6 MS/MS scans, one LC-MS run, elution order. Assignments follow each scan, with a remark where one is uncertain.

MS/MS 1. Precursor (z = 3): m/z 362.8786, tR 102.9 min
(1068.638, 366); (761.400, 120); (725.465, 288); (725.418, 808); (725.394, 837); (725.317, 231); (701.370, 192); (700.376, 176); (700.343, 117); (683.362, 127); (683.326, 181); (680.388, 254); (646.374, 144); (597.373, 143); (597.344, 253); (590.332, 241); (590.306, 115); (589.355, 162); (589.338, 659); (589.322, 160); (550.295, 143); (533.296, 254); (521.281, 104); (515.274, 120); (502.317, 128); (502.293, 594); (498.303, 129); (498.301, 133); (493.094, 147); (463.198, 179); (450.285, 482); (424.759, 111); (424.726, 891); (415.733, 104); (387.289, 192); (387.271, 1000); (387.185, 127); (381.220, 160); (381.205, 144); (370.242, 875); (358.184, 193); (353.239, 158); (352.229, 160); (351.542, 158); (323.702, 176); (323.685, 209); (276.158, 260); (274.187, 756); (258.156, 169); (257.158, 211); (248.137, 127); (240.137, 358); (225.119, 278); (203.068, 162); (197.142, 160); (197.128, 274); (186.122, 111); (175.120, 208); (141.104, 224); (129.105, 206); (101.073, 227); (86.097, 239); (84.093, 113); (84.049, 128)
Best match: (cam)-KAIQSDIVR (prob. 65%); alternatively K(cam)AIQSDIVR (prob. 25%)
Fragment annotation (top candidate):
(1068.638, 366) [unknown]; (761.400, 120) [unknown]; (725.465, 288) [unknown]; (725.418, 808) [unknown]; (725.394, 837) [unknown]; (725.317, 231) [unknown]; (701.370, 192) [unknown]; (700.376, 176) [b6]; (700.343, 117) [unknown]; (683.362, 127) [unknown]; (683.326, 181) [b6-17]; (680.388, 254) [unknown]; (646.374, 144) [unknown]; (597.373, 143) [unknown]; (597.344, 253) [unknown]; (590.332, 241) [unknown]; (590.306, 115) [unknown]; (589.355, 162) [unknown]; (589.338, 659) [y5]; (589.322, 160) [unknown]; (550.295, 143) [unknown]; (533.296, 254) [unknown]; (521.281, 104) [unknown]; (515.274, 120) [unknown]; (502.317, 128) [unknown]; (502.293, 594) [y4]; (498.303, 129) [b4]; (498.301, 133) [unknown]; (493.094, 147) [unknown]; (463.198, 179) [unknown]; (450.285, 482) [unknown]; (424.759, 111) [unknown]; (424.726, 891) [unknown]; (415.733, 104) [y7(2+)]; (387.289, 192) [unknown]; (387.271, 1000) [y3]; (387.185, 127) [unknown]; (381.220, 160) [unknown]; (381.205, 144) [unknown]; (370.242, 875) [b3]; (358.184, 193) [unknown]; (353.239, 158) [unknown]; (352.229, 160) [b3-18]; (351.542, 158) [unknown]; (323.702, 176) [unknown]; (323.685, 209) [unknown]; (276.158, 260) [unknown]; (274.187, 756) [y2]; (258.156, 169) [unknown]; (257.158, 211) [b2]; (248.137, 127) [unknown]; (240.137, 358) [b2-17]; (225.119, 278) [unknown]; (203.068, 162) [unknown]; (197.142, 160) [unknown]; (197.128, 274) [unknown]; (186.122, 111) [b1]; (175.120, 208) [y1]; (141.104, 224) [unknown]; (129.105, 206) [unknown]; (101.073, 227) [unknown]; (86.097, 239) [immonium L/I]; (84.093, 113) [unknown]; (84.049, 128) [unknown]

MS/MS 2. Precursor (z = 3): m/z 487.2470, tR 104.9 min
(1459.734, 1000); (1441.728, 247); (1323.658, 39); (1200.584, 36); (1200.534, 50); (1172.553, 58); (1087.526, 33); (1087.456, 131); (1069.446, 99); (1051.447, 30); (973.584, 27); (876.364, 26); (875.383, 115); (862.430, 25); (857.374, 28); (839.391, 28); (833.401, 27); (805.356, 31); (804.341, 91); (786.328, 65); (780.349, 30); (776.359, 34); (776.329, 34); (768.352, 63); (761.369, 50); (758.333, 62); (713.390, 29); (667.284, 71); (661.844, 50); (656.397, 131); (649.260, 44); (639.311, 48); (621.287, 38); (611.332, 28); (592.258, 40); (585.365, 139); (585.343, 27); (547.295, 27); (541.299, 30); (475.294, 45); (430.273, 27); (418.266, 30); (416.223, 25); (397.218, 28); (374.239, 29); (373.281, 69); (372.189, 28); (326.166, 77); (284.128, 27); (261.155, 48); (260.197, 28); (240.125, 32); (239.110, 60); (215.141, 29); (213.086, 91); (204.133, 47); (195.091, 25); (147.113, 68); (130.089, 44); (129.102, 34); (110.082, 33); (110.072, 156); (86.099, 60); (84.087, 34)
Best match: HTEGAGGGHAPDIIK (prob. 99%)
Monoisotopic mass: 1458.7215 Da
Matched intensity: 61%
Fragment annotation:
(1459.734, 1000) [parent]; (1441.728, 247) [unknown]; (1323.658, 39) [unknown]; (1200.584, 36) [unknown]; (1200.534, 50) [b13]; (1172.553, 58) [a13]; (1087.526, 33) [unknown]; (1087.456, 131) [b12]; (1069.446, 99) [b12-18]; (1051.447, 30) [unknown]; (973.584, 27) [unknown]; (876.364, 26) [unknown]; (875.383, 115) [b10]; (862.430, 25) [unknown]; (857.374, 28) [b10-18]; (839.391, 28) [unknown]; (833.401, 27) [unknown]; (805.356, 31) [unknown]; (804.341, 91) [b9]; (786.328, 65) [b9-18]; (780.349, 30) [unknown]; (776.359, 34) [unknown]; (776.329, 34) [unknown]; (768.352, 63) [unknown]; (761.369, 50) [unknown]; (758.333, 62) [unknown]; (713.390, 29) [unknown]; (667.284, 71) [b8]; (661.844, 50) [y14(2+)]; (656.397, 131) [y6]; (649.260, 44) [b8-18]; (639.311, 48) [unknown]; (621.287, 38) [unknown]; (611.332, 28) [unknown]; (592.258, 40) [b7-18]; (585.365, 139) [y5]; (585.343, 27) [unknown]; (547.295, 27) [unknown]; (541.299, 30) [unknown]; (475.294, 45) [unknown]; (430.273, 27) [unknown]; (418.266, 30) [unknown]; (416.223, 25) [unknown]; (397.218, 28) [unknown]; (374.239, 29) [unknown]; (373.281, 69) [y3]; (372.189, 28) [unknown]; (326.166, 77) [unknown]; (284.128, 27) [unknown]; (261.155, 48) [unknown]; (260.197, 28) [y2]; (240.125, 32) [unknown]; (239.110, 60) [b2]; (215.141, 29) [unknown]; (213.086, 91) [unknown]; (204.133, 47) [unknown]; (195.091, 25) [unknown]; (147.113, 68) [y1]; (130.089, 44) [y1-17]; (129.102, 34) [y1-18]; (110.082, 33) [unknown]; (110.072, 156) [immonium H]; (86.099, 60) [immonium L/I]; (84.087, 34) [unknown]

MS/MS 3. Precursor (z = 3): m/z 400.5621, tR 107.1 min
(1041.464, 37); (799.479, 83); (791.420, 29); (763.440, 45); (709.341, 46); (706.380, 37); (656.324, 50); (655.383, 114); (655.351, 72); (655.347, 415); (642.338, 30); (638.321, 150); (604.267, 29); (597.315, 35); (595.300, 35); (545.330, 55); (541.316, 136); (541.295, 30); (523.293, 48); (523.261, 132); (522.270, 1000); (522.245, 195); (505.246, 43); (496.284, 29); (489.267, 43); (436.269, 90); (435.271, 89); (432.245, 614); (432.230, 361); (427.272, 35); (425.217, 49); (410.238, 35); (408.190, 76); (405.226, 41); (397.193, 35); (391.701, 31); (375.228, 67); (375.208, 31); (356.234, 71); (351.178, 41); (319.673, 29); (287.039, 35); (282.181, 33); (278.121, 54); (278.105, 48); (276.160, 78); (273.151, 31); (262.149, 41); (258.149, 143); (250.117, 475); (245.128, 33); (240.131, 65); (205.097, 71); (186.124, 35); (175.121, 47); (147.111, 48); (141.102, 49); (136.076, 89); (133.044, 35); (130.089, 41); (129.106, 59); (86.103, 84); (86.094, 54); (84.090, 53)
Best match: (cam)-KIGANNIGVEK (prob. 75%); alternatively K(cam)IGANNIGVEK (prob. 15%)
Fragment annotation (top candidate):
(1041.464, 37) [unknown]; (799.479, 83) [unknown]; (791.420, 29) [unknown]; (763.440, 45) [unknown]; (709.341, 46) [unknown]; (706.380, 37) [unknown]; (656.324, 50) [unknown]; (655.383, 114) [unknown]; (655.351, 72) [b6]; (655.347, 415) [unknown]; (642.338, 30) [y6-17]; (638.321, 150) [b6-17]; (604.267, 29) [unknown]; (597.315, 35) [unknown]; (595.300, 35) [unknown]; (545.330, 55) [y5]; (541.316, 136) [b5]; (541.295, 30) [unknown]; (523.293, 48) [b5-18]; (523.261, 132) [unknown]; (522.270, 1000) [unknown]; (522.245, 195) [unknown]; (505.246, 43) [unknown]; (496.284, 29) [unknown]; (489.267, 43) [unknown]; (436.269, 90) [unknown]; (435.271, 89) [unknown]; (432.245, 614) [y4]; (432.230, 361) [unknown]; (427.272, 35) [b4]; (425.217, 49) [unknown]; (410.238, 35) [b4-17]; (408.190, 76) [unknown]; (405.226, 41) [unknown]; (397.193, 35) [unknown]; (391.701, 31) [unknown]; (375.228, 67) [y3]; (375.208, 31) [unknown]; (356.234, 71) [b3]; (351.178, 41) [unknown]; (319.673, 29) [b6-17(2+)]; (287.039, 35) [unknown]; (282.181, 33) [b2-17]; (278.121, 54) [unknown]; (278.105, 48) [unknown]; (276.160, 78) [y2]; (273.151, 31) [unknown]; (262.149, 41) [b5-18(2+)]; (258.149, 143) [y2-18]; (250.117, 475) [unknown]; (245.128, 33) [unknown]; (240.131, 65) [unknown]; (205.097, 71) [unknown]; (186.124, 35) [b1]; (175.121, 47) [unknown]; (147.111, 48) [y1]; (141.102, 49) [b2-18(2+)]; (136.076, 89) [unknown]; (133.044, 35) [unknown]; (130.089, 41) [y1-17]; (129.106, 59) [unknown]; (86.103, 84) [unknown]; (86.094, 54) [immonium L/I]; (84.090, 53) [unknown]

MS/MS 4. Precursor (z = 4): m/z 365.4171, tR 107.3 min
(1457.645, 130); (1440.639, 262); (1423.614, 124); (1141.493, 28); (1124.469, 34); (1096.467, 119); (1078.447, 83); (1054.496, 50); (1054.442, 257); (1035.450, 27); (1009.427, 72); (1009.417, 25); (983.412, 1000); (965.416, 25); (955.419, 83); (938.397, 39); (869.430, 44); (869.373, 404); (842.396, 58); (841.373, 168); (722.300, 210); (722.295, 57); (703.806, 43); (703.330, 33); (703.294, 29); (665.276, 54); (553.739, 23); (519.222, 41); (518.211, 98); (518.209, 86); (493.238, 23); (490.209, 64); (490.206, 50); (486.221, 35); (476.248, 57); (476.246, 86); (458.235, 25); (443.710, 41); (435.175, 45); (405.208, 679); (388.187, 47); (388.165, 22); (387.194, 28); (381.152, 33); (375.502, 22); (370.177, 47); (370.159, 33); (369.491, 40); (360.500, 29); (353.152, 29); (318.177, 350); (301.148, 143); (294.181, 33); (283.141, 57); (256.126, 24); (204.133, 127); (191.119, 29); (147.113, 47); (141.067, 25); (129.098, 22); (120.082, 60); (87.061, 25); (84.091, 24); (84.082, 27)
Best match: (cam)-HEGHFGFNASNGK (prob. 70%)
Fragment annotation:
(1457.645, 130) [unknown]; (1440.639, 262) [unknown]; (1423.614, 124) [unknown]; (1141.493, 28) [b10]; (1124.469, 34) [unknown]; (1096.467, 119) [unknown]; (1078.447, 83) [unknown]; (1054.496, 50) [unknown]; (1054.442, 257) [b9]; (1035.450, 27) [unknown]; (1009.427, 72) [unknown]; (1009.417, 25) [unknown]; (983.412, 1000) [b8]; (965.416, 25) [unknown]; (955.419, 83) [a8]; (938.397, 39) [unknown]; (869.430, 44) [unknown]; (869.373, 404) [b7]; (842.396, 58) [unknown]; (841.373, 168) [a7]; (722.300, 210) [b6]; (722.295, 57) [unknown]; (703.806, 43) [unknown]; (703.330, 33) [unknown]; (703.294, 29) [unknown]; (665.276, 54) [b5]; (553.739, 23) [unknown]; (519.222, 41) [unknown]; (518.211, 98) [b4]; (518.209, 86) [unknown]; (493.238, 23) [unknown]; (490.209, 64) [unknown]; (490.206, 50) [unknown]; (486.221, 35) [unknown]; (476.248, 57) [unknown]; (476.246, 86) [y5]; (458.235, 25) [y5-18]; (443.710, 41) [unknown]; (435.175, 45) [unknown]; (405.208, 679) [y4]; (388.187, 47) [y4-17]; (388.165, 22) [unknown]; (387.194, 28) [y4-18]; (381.152, 33) [b3]; (375.502, 22) [unknown]; (370.177, 47) [unknown]; (370.159, 33) [unknown]; (369.491, 40) [unknown]; (360.500, 29) [unknown]; (353.152, 29) [a3]; (318.177, 350) [y3]; (301.148, 143) [y3-17]; (294.181, 33) [unknown]; (283.141, 57) [unknown]; (256.126, 24) [unknown]; (204.133, 127) [y2]; (191.119, 29) [unknown]; (147.113, 47) [y1]; (141.067, 25) [unknown]; (129.098, 22) [unknown]; (120.082, 60) [immonium F]; (87.061, 25) [unknown]; (84.091, 24) [unknown]; (84.082, 27) [immonium K-17]

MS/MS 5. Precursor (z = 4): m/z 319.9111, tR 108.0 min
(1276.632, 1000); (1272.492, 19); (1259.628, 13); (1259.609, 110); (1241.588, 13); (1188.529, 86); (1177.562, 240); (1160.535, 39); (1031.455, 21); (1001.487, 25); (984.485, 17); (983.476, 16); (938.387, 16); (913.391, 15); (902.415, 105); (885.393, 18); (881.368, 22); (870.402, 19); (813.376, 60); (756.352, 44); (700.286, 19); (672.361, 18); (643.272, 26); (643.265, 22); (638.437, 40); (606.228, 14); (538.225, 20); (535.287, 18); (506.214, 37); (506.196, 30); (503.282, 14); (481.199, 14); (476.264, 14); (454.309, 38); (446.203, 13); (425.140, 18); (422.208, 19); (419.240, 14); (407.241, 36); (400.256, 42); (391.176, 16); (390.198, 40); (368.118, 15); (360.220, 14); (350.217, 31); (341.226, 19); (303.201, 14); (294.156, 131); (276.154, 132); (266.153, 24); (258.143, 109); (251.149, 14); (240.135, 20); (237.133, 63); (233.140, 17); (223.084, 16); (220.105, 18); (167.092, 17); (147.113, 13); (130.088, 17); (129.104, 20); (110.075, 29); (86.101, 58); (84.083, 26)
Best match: (cam)-VHLNLHDDEK (prob. 40%); alternatively VH(cam)LNLHDDEK (prob. 35%)
Fragment annotation (top candidate):
(1276.632, 1000) [parent]; (1272.492, 19) [unknown]; (1259.628, 13) [unknown]; (1259.609, 110) [unknown]; (1241.588, 13) [unknown]; (1188.529, 86) [unknown]; (1177.562, 240) [unknown]; (1160.535, 39) [unknown]; (1031.455, 21) [unknown]; (1001.487, 25) [b8]; (984.485, 17) [y8 M+1]; (983.476, 16) [y8]; (938.387, 16) [unknown]; (913.391, 15) [unknown]; (902.415, 105) [unknown]; (885.393, 18) [unknown]; (881.368, 22) [unknown]; (870.402, 19) [y7]; (813.376, 60) [unknown]; (756.352, 44) [y6]; (700.286, 19) [unknown]; (672.361, 18) [unknown]; (643.272, 26) [unknown]; (643.265, 22) [y5]; (638.437, 40) [unknown]; (606.228, 14) [unknown]; (538.225, 20) [unknown]; (535.287, 18) [unknown]; (506.214, 37) [y4]; (506.196, 30) [unknown]; (503.282, 14) [b4-18]; (481.199, 14) [unknown]; (476.264, 14) [unknown]; (454.309, 38) [unknown]; (446.203, 13) [unknown]; (425.140, 18) [unknown]; (422.208, 19) [unknown]; (419.240, 14) [unknown]; (407.241, 36) [b3]; (400.256, 42) [unknown]; (391.176, 16) [y3]; (390.198, 40) [unknown]; (368.118, 15) [internal HDD]; (360.220, 14) [unknown]; (350.217, 31) [unknown]; (341.226, 19) [unknown]; (303.201, 14) [unknown]; (294.156, 131) [b2]; (276.154, 132) [y2]; (266.153, 24) [unknown]; (258.143, 109) [y2-18]; (251.149, 14) [unknown]; (240.135, 20) [unknown]; (237.133, 63) [unknown]; (233.140, 17) [unknown]; (223.084, 16) [unknown]; (220.105, 18) [unknown]; (167.092, 17) [unknown]; (147.113, 13) [y1]; (130.088, 17) [y1-17]; (129.104, 20) [a1]; (110.075, 29) [unknown]; (86.101, 58) [unknown]; (84.083, 26) [unknown]

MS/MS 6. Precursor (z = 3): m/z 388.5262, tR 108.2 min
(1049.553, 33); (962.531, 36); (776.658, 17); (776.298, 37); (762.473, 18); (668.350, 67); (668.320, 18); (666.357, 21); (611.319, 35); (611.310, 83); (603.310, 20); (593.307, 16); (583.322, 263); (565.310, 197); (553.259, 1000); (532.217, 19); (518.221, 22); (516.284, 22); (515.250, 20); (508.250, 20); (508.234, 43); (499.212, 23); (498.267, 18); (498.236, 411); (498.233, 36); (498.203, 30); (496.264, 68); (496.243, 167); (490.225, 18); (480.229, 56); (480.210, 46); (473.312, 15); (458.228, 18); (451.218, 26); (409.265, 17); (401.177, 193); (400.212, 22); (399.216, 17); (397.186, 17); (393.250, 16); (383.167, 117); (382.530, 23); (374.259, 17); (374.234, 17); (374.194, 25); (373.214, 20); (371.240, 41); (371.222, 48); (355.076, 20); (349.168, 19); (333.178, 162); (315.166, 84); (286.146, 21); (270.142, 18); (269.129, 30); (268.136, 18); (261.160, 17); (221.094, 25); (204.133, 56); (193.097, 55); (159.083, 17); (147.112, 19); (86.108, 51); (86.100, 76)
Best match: ERDPIGYEK(cam) (prob. 65%); alternatively ERDPIGYE(cam)K (prob. 10%)
Fragment annotation (top candidate):
(1049.553, 33) [unknown]; (962.531, 36) [unknown]; (776.658, 17) [unknown]; (776.298, 37) [unknown]; (762.473, 18) [unknown]; (668.350, 67) [unknown]; (668.320, 18) [unknown]; (666.357, 21) [y5]; (611.319, 35) [b5]; (611.310, 83) [unknown]; (603.310, 20) [unknown]; (593.307, 16) [b5-18]; (583.322, 263) [a5]; (565.310, 197) [unknown]; (553.259, 1000) [y4]; (532.217, 19) [unknown]; (518.221, 22) [unknown]; (516.284, 22) [unknown]; (515.250, 20) [unknown]; (508.250, 20) [unknown]; (508.234, 43) [unknown]; (499.212, 23) [unknown]; (498.267, 18) [unknown]; (498.236, 411) [unknown]; (498.233, 36) [b4]; (498.203, 30) [unknown]; (496.264, 68) [unknown]; (496.243, 167) [y3]; (490.225, 18) [unknown]; (480.229, 56) [b4-18]; (480.210, 46) [unknown]; (473.312, 15) [unknown]; (458.228, 18) [unknown]; (451.218, 26) [unknown]; (409.265, 17) [unknown]; (401.177, 193) [b3]; (400.212, 22) [unknown]; (399.216, 17) [unknown]; (397.186, 17) [unknown]; (393.250, 16) [unknown]; (383.167, 117) [b3-18]; (382.530, 23) [parent-18(3+)]; (374.259, 17) [unknown]; (374.234, 17) [unknown]; (374.194, 25) [unknown]; (373.214, 20) [unknown]; (371.240, 41) [unknown]; (371.222, 48) [unknown]; (355.076, 20) [unknown]; (349.168, 19) [unknown]; (333.178, 162) [y2]; (315.166, 84) [y2-18]; (286.146, 21) [b2]; (270.142, 18) [unknown]; (269.129, 30) [b2-17]; (268.136, 18) [b2-18]; (261.160, 17) [unknown]; (221.094, 25) [internal GY]; (204.133, 56) [y1]; (193.097, 55) [internal GY-28]; (159.083, 17) [unknown]; (147.112, 19) [unknown]; (86.108, 51) [unknown]; (86.100, 76) [unknown]

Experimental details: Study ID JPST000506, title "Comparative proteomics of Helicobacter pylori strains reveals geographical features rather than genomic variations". The study profiles the whole proteomes of 7 Helicobacter pylori strains by LC-MS/MS. It searches the data against a non-redundant tryptic peptide database built from 52 sequenced H. pylori genomes, so that strains without a sequenced genome can also be analysed. Strains are clustered by proteome profile and compared with genome-based clustering, and phosphorylation sites are identified. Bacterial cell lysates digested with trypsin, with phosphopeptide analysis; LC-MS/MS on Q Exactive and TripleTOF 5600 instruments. Conditions of this sample: organism: Helicobacter pylori. The protease used was trypsin.